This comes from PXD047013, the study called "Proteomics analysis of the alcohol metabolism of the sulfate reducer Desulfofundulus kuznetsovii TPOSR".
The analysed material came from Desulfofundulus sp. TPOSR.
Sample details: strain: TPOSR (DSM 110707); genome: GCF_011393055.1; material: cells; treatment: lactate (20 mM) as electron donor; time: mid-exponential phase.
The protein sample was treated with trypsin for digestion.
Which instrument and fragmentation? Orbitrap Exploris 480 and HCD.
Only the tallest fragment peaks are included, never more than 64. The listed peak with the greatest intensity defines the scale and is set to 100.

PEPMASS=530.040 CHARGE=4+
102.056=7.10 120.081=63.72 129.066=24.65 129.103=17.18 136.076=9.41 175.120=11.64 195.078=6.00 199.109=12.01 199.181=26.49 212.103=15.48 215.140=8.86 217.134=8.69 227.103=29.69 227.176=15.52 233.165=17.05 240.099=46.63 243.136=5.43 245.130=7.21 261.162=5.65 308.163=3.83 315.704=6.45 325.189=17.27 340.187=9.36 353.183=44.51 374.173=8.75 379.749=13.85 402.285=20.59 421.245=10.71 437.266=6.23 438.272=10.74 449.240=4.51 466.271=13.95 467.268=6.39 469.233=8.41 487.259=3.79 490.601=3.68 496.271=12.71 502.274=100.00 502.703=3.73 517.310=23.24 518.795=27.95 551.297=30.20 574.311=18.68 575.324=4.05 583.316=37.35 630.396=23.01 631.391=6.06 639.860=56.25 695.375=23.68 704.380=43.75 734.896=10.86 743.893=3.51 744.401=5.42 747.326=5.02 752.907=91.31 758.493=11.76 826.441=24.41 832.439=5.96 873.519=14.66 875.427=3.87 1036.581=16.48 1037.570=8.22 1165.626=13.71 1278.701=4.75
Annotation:
m/z 502.274: y12+++
m/z 752.907: y12++
m/z 120.081: imm(F)
m/z 639.860: y10++
m/z 240.099: b2
m/z 353.183: b3
m/z 704.380: y11++
m/z 583.316: y9++
m/z 551.297: y13+++
m/z 227.103: internal PE
m/z 518.795: y8++
m/z 199.181: internal LI-CO
m/z 826.441: y13++
m/z 695.375: y11-H2O++
m/z 517.310: y4
m/z 630.396: y5
m/z 402.285: y3
m/z 574.311: y9-H2O++
m/z 325.189: a3
m/z 233.165: internal IF-CO
m/z 1036.581: y8
m/z 227.176: internal LI
m/z 212.103: a2
m/z 873.519: y7
m/z 466.271: b4
m/z 379.749: y6++
m/z 1165.626: y9
m/z 199.109: internal PE-CO
m/z 758.493: y6
m/z 175.120: y1
m/z 438.272: a4
m/z 136.076: imm(Y)
m/z 340.187: internal PEI
m/z 215.140: internal EI-CO
m/z 374.173: internal FPE
m/z 217.134: internal FP-CO
m/z 469.233: internal PEIE
m/z 245.130: internal FP
m/z 102.056: imm(E)
m/z 315.704: y5++
m/z 437.266: y7++
m/z 261.162: internal IF
m/z 243.136: internal EI
m/z 747.326: internal PEIEYD
m/z 1278.701: y10
m/z 449.240: b4-NH3
m/z 487.259: internal IFPE
Match: (-18.01)-EQLIFPEIEYDKIDKVR 0.75
Precursor neutral mass: 2116.131 Da